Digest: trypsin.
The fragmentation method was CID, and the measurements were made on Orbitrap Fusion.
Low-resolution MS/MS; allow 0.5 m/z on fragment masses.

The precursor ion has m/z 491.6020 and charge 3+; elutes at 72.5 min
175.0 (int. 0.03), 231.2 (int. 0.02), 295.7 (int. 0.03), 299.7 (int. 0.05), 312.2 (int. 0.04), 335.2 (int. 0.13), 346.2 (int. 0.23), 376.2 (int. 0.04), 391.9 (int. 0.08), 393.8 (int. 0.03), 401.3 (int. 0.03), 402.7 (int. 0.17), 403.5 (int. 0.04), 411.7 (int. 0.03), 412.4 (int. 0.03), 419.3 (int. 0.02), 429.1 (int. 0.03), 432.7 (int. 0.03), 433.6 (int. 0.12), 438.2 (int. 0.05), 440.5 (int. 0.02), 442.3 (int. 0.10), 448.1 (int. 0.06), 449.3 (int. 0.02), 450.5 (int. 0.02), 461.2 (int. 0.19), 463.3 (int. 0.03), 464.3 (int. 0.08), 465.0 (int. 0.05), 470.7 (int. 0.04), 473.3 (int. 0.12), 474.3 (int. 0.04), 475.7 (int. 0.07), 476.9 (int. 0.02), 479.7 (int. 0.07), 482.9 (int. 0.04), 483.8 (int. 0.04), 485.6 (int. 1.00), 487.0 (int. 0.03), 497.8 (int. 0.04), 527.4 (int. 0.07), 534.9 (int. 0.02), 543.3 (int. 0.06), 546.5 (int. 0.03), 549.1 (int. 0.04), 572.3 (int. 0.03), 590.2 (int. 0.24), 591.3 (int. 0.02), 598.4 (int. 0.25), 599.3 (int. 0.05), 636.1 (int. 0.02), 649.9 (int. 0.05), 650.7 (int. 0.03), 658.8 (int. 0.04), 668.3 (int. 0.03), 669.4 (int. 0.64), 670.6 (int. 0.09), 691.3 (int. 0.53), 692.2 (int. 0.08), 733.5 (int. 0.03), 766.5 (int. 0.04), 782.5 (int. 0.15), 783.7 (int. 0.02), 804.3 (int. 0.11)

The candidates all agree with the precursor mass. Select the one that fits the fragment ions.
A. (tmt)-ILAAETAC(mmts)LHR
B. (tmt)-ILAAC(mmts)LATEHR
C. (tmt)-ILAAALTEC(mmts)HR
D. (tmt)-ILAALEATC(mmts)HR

Option C, (tmt)-ILAAALTEC(mmts)HR. The b and y ions that match come to 7 for A, 7 for B, 17 for C and 9 for D.

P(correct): 99%
Peak assignments: {"y2": 312.2, "b5++": 335.2, "y5++": 346.2, "b6++": 391.9, "y6++": 402.7, "b7-H2O++": 433.6, "y7++": 438.2, "b7++": 442.3, "y3": 461.2, "p-H2O+++": 485.6, "b3": 527.4, "y4": 590.2, "y4 iso1": 591.3, "b4": 598.4, "b4 iso1": 599.3, "b5": 669.4, "b5 iso1": 670.6, "y5": 691.3, "y5 iso1": 692.2, "b6": 782.5, "b6 iso1": 783.7, "y6": 804.3}